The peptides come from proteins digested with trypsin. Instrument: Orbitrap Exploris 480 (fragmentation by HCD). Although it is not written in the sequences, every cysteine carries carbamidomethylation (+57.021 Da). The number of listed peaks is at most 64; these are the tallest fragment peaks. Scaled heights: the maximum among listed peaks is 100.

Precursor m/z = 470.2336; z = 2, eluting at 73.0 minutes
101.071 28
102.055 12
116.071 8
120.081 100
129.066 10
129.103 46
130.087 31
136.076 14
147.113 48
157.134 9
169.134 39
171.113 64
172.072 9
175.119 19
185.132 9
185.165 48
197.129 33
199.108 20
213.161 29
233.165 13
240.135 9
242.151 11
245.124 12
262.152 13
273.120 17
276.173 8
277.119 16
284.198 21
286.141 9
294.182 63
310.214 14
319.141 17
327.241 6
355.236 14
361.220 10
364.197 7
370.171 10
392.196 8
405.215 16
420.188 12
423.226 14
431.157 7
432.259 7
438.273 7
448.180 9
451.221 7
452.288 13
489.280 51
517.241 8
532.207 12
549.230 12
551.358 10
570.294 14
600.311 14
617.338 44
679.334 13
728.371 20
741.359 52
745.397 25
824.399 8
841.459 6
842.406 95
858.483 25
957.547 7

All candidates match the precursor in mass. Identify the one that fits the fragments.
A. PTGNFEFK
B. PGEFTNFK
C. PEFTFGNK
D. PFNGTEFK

A fits best. Matching the b and y ions to the spectrum gives 9 for A, 3 for B, 2 for C and 6 for D.

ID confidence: very strong
What each peak is:
120.081 imm(F)
842.406 y7
171.113 a2
294.182 y2
741.359 y6
147.113 y1
129.103 y1-H2O
130.087 y1-NH3
199.108 b2
273.120 internal-TGN
319.141 internal-GNF
405.215 y3-H2O
423.226 y3
570.294 y4
102.055 imm(E)
420.188 internal-TGNF
370.171 b4
448.180 internal-GNFE
824.399 y7-H2O
517.241 b5
276.173 y2-H2O